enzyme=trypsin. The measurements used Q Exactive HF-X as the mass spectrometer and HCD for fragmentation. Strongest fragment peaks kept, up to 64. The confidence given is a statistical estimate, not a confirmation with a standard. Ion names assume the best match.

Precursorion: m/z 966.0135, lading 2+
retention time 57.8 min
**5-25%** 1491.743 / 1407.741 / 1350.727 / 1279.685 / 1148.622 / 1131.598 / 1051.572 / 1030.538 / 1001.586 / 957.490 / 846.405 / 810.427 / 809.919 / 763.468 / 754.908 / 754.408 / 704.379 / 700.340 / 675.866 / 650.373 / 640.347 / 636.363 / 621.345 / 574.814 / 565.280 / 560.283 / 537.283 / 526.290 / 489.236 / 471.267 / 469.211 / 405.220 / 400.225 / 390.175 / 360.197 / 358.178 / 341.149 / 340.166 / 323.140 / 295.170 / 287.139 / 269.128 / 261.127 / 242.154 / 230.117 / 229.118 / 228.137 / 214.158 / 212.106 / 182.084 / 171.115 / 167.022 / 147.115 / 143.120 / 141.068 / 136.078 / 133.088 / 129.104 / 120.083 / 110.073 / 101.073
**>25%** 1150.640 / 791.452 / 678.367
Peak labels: 101.07 imm(Q), 110.07 imm(H), 136.08 imm(Y), 143.12 a2, 171.12 b2, 182.08 y1, 212.11 int(TQ-H2O), 214.16 a3, 230.12 int(TQ), 242.15 b3, 261.13 int(PY), 269.13 int(GTQ-H2O), 287.14 int(GTQ), 295.17 y2, 358.18 int(AGTQ), 360.20 int(PYV), 400.23 int(GTQL), 405.22 y3-H2O, 526.29 b10 2+, 537.28 a6, 560.28 int(PYVEA), 565.28 b6, 640.35 b12 2+, 650.37 a7, 675.87 b13 2+, 678.37 b7, 704.38 b14 2+, 754.91 b15 2+, 791.45 b8, 809.92 b16-H2O 2+, 810.43 b16-H2O 2+ isotope, 1051.57 b10, 1150.64 b11, 1279.69 b12, 1350.73 b13, 1407.74 b14
Proposed peptides:
* AVADAHLLPYVEAGTQLY | 0.99
Mods: none
Formula: C89H135N21O27
Cleavages seen: 13 of 17
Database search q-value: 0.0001
Measured neutral mass: 1930.012 Da
Residues whose order the peaks leave open: A1-V2, D4-H6, P9-Y10